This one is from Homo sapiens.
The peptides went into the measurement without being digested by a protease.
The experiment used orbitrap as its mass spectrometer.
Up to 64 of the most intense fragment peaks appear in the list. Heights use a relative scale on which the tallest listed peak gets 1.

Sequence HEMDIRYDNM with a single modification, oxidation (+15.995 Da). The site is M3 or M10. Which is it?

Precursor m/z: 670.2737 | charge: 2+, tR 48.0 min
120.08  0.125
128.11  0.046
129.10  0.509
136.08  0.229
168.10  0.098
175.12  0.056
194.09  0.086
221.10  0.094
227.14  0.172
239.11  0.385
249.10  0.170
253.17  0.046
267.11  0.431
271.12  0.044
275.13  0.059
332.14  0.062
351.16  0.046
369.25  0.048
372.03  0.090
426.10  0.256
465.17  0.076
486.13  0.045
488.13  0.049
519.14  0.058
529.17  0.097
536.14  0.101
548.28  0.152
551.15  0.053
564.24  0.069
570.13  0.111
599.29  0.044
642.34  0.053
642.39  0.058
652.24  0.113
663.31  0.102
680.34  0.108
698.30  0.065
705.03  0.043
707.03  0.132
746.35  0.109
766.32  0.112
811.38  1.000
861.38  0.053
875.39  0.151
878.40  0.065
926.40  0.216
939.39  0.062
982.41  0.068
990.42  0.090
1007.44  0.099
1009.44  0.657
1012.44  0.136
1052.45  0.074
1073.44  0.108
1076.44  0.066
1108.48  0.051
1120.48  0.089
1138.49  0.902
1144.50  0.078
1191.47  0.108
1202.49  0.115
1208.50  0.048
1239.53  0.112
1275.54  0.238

So it is M3: HEM[Oxidation]DIRYDNM. Supporting ion data: b4+ at 529.17, y6+ at 811.38 and y7+ at 926.40. Fit: M3, not M10.

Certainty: 99%
Interpreted peaks: 136.08 -> Y immonium, 239.11 -> a2+, 249.10 -> b2-H2O+, 267.11 -> b2+, 465.17 -> b4-CH4SO+, 529.17 -> b4+, 548.28 -> internal DIRY, 698.30 -> y5+, 811.38 -> y6+, 926.40 -> y7+, 1009.44 -> y8-CH4SO+, 1073.44 -> y8+, 1076.44 -> b8+, 1138.49 -> y9-CH4SO+, 1202.49 -> y9+